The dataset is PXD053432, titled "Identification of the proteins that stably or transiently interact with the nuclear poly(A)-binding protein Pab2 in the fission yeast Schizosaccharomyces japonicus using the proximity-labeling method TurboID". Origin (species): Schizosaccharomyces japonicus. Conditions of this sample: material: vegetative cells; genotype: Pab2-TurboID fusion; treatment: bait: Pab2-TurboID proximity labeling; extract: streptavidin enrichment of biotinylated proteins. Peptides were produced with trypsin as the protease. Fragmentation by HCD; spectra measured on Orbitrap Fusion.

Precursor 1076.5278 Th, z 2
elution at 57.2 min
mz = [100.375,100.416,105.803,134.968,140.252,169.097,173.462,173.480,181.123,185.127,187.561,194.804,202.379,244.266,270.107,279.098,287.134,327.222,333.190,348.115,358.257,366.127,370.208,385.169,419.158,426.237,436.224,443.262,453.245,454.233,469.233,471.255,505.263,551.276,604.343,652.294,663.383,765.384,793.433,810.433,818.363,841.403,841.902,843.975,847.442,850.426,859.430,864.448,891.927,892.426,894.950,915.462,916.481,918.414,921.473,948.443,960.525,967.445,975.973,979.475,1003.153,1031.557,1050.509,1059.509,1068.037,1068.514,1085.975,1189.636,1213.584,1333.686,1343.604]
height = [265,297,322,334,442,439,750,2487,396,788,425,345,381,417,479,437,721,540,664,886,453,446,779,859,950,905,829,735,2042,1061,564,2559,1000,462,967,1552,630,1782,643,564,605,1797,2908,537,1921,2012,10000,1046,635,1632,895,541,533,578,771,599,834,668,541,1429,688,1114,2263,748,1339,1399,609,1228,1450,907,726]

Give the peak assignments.
y4 505.263 | y5 652.294 | y6 765.384 | y7 864.448 | y8 979.475 | y9 1050.509 | y10 1213.584 | y14++ 841.403 | y15++ 891.927 | b2 185.127 | b4 370.208 | b5 471.255 | b8 810.433 | b5-H2O 453.245 | b5-NH3 454.233 | b6-NH3 551.276 | b7-H2O 663.383 | b9-H2O 921.473 | a5 443.262 | internal GQT 287.134 | y14++ iso1 841.902

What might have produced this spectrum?
ALGQTPIEEYADVLM(ox)QTEK
Confidence in the match: 0.99
Likely also present: YDSAPATDGSGTALGWTVAWK (2+), giving b2 279.098 | y2 333.190 | b3 366.127 | y5 604.343 | y7 847.442 | y8 960.525 | y11 1189.636 | y13 1333.686